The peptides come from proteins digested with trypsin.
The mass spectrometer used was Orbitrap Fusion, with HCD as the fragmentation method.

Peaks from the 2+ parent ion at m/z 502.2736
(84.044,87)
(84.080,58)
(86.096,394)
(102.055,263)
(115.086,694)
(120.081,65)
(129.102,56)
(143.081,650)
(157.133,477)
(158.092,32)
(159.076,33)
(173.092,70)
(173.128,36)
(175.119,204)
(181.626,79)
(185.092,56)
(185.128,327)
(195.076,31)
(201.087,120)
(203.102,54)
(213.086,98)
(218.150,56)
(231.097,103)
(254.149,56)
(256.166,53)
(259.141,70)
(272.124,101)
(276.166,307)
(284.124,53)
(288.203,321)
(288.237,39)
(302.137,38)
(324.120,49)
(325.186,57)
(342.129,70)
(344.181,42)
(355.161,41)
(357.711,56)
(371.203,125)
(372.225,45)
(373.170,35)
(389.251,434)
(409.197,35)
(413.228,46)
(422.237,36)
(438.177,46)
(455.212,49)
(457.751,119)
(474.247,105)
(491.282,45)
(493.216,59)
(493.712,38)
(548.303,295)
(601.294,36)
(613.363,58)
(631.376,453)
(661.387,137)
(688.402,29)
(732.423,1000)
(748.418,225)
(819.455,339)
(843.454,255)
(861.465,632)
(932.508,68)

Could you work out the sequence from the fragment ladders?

The precursor at m/z 502.2736, charge 2+, has a neutral mass of 1002.533 Da.

y series, read from the C-terminus, starting from water plus a proton (19.018):
y1 175.119: +156.101 = R
y2 276.166: +101.047 = T
y3 389.251: +113.085 = L/I
y5 631.376: +242.125 = maybe E + L/I, or K + N; order not shown
y6 732.423: +101.047 = T
y7 861.465: +129.042 = E
y8 932.508: +71.043 = A
Remainder from the last y ion to MH+: 71.03 = A

b-ion ladder, read starting at the N-terminus, from a single proton (1.007):
b2 143.081: +142.074 = tentatively A + A
b3 272.124: +129.043 = E
b4 373.170: +101.046 = T

These steps get as far as AAET[242.125 Da]LTR, leaving the gaps open. Leu and Ile weigh the same, so both are written L.

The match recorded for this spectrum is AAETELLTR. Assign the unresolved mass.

242.125 Da is EL, whose residues add up to 242.127.
Whole peptide: calculated 1002.535 Da, measured 1002.533.

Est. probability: 0.99
Identified fragments: 84.044 (Imm-E-18), 86.096 (Imm-L/I), 102.055 (Imm-E), 115.086 (a2), 143.081 (b2), 158.092 (y1-17), 173.092 (internal AE-28), 175.119 (y1), 201.087 (internal AE), 203.102 (internal ET-28), 213.086 (internal ET-18), 231.097 (internal ET), 259.141 (y2-17), 272.124 (b3), 276.166 (y2), 284.124 (internal AET-18), 302.137 (internal AET), 344.181 (internal TEL), 355.161 (b4-18), 357.711 (y6-18^2), 372.225 (y3-17), 373.170 (b4), 389.251 (y3), 457.751 (y8-18^2), 613.363 (y5-18), 631.376 (y5), 732.423 (y6), 843.454 (y7-18), 861.465 (y7), 932.508 (y8)